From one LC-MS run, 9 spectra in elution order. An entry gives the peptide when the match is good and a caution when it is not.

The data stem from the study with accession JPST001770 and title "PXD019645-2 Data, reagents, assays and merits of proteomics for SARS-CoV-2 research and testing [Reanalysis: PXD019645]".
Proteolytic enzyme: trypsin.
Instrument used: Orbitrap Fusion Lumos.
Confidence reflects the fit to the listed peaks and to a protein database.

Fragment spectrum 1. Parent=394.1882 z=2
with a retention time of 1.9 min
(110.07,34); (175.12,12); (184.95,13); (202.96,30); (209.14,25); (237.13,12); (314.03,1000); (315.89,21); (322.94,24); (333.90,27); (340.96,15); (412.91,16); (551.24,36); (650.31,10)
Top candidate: HVSSSDR - fair, 70% / other - speculative, 30%
Measured neutral mass: 786.362 Da
Labelled peaks: 110.07: imm H | 175.12: y1 | 209.14: a2 | 237.13: b2 | 551.24: y5 | 650.31: y6

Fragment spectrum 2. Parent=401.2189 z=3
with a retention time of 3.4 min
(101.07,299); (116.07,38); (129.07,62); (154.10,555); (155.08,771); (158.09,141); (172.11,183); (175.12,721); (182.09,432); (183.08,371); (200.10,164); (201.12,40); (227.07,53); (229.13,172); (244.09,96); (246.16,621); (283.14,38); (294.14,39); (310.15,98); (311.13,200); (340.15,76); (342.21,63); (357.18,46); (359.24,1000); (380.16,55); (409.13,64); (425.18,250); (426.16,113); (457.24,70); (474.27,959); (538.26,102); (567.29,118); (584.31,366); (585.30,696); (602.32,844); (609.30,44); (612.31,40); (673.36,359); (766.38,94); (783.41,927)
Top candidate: GPRRSSSDIAR - good, 85% / other - speculative, 15%
Elemental formula: C47H84N20O17
Calculated mass: 1200.6323 Da
Precursor mass error: +2.1 ppm
Matched intensity: 40%
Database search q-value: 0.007
Measured neutral mass: 1200.635 Da
Labelled peaks: 155.08: b2 | 158.09: y1-17 | 175.12: y1 | 229.13: y2-17 | 246.16: y2 | 342.21: y3-17 | 359.24: y3 | 457.24: y4-17 | 474.27: y4

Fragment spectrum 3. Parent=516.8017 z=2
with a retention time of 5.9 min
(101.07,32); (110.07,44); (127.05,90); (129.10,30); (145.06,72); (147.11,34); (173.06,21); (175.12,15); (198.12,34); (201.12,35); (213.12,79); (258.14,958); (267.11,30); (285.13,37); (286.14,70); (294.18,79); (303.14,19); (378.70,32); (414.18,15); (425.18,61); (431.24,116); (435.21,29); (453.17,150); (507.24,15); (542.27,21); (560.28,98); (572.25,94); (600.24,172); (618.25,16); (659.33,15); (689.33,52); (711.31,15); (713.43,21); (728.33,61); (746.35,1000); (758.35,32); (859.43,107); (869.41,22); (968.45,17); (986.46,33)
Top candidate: no confident match
Measured neutral mass: 1031.589 Da

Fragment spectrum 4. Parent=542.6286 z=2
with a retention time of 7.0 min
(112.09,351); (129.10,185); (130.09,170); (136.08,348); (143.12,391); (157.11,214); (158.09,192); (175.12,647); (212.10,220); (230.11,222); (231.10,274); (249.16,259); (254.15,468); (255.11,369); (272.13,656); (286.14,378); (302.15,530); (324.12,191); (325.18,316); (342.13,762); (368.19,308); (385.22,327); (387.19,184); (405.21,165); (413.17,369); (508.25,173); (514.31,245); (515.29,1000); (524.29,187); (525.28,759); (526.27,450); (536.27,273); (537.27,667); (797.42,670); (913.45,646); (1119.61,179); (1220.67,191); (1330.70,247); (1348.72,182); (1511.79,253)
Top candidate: none found
Measured neutral mass: 1083.243 Da

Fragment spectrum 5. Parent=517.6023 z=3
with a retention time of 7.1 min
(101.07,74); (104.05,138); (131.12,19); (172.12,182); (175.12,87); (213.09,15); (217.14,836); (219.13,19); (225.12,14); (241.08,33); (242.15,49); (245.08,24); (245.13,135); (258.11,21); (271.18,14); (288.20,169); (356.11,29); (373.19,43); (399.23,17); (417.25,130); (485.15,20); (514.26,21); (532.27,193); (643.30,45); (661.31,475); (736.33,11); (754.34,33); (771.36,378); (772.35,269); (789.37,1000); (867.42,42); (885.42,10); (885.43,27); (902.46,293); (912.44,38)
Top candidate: no peptide assigned
Measured neutral mass: 1549.785 Da

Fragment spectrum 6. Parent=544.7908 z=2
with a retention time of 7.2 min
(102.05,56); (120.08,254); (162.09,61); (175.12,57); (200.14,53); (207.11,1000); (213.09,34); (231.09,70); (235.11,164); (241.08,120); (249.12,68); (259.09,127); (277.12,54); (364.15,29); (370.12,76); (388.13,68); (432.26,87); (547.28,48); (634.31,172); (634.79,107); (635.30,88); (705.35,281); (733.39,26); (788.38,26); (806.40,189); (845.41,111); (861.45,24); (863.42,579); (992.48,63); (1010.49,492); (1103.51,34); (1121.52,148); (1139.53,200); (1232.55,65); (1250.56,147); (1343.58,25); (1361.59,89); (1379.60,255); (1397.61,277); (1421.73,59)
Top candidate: no confident match
Measured neutral mass: 1087.567 Da
Seems to contain ions of: SFEEEFGTASDKER/3 at m/z 544.58, with 175.12: y1 | 235.11: b2 | 364.15: b3 | 432.26: y3 | 547.28: y4 | 634.31: y5 | 705.35: y6 | 806.40: y7 | 863.42: y8 | 1010.49: y9 | 1139.53: y10 | 1397.61: y12

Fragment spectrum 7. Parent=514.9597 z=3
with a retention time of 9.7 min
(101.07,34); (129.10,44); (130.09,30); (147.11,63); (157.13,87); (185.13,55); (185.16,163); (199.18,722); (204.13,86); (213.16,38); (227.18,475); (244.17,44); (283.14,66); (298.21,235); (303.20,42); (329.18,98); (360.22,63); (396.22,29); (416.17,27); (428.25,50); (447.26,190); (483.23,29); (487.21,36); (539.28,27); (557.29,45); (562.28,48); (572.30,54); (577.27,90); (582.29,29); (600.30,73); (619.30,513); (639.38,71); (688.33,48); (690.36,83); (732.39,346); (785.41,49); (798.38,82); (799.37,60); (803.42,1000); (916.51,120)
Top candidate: unassigned
Measured neutral mass: 1541.857 Da

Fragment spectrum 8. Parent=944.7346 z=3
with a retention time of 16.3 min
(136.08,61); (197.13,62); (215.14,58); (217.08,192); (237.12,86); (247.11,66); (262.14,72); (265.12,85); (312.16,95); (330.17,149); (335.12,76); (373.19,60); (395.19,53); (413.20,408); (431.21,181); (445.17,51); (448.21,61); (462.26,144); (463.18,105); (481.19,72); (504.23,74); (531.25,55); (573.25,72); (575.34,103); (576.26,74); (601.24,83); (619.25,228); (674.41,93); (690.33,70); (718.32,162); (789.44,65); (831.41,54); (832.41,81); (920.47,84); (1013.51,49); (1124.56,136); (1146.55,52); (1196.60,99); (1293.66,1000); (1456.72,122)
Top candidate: unknown
Measured neutral mass: 2831.182 Da

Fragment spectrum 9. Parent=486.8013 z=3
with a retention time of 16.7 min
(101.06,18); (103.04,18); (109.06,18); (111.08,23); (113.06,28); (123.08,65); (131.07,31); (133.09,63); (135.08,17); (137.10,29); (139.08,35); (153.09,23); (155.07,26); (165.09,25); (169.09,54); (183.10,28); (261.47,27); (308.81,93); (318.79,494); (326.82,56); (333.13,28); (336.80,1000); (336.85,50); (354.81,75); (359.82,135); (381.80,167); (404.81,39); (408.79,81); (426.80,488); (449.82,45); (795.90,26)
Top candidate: unknown
Measured neutral mass: 1457.382 Da